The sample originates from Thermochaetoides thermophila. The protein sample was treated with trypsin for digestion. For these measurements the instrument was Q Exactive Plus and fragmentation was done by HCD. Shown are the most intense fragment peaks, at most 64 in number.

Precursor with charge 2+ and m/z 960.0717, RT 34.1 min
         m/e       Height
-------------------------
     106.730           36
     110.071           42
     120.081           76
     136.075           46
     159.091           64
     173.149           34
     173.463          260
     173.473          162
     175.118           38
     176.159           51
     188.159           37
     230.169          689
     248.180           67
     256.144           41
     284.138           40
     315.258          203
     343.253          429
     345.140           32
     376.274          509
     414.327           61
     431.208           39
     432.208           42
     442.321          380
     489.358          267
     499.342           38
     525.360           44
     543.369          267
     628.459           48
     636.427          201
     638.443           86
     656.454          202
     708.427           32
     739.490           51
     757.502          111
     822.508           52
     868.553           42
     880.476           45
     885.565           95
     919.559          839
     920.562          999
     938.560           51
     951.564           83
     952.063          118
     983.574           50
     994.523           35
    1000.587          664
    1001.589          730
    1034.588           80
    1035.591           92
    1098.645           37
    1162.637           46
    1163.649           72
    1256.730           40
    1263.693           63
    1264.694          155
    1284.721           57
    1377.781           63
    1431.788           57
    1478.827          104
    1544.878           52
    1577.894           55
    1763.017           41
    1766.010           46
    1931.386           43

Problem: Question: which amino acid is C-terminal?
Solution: Lysine [K].

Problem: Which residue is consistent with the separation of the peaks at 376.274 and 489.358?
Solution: The two peaks differ by 113.084; this matches leucine or isoleucine (L/I), residue mass 113.084.

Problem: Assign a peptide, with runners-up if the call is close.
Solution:
1. (+229.16)-LVTLTQDPWFIK(+229.16)	secure

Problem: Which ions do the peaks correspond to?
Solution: 120.081 (imm F), 159.091 (imm W), 230.169 (whole tag), 256.144 (int. PW-CO), 284.138 (int. PW), 315.258 (a_1), 343.253 (b_1), 345.140 (int. TQD), 376.274 (y_1), 414.327 (a_2), 431.208 (int. PWF), 442.321 (b_2), 489.358 (y_2), 525.360 (b_3-H2O), 543.369 (b_3), 628.459 (a_4), 636.427 (y_3), 638.443 (b_4-H2O), 656.454 (b_4), 739.490 (b_5-H2O), 757.502 (b_5), 822.508 (y_4), 885.565 (b_6), 919.559 (y_5), 951.564 (parent-NH3++), 952.063 (parent-NH3++ isotope), 1000.587 (b_7), 1001.589 (b_7 isotope), 1034.588 (y_6), 1035.591 (y_6 isotope), 1162.637 (y_7), 1263.693 (y_8)

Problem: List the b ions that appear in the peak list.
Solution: b1, b2, b3, b4, b5, b6 and b7.

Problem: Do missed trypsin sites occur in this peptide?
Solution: It has none.

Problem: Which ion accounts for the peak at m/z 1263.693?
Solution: The signal at m/z 1263.693 corresponds to y_8, namely the last 8 residues (TQDPWFIK), charge 1+.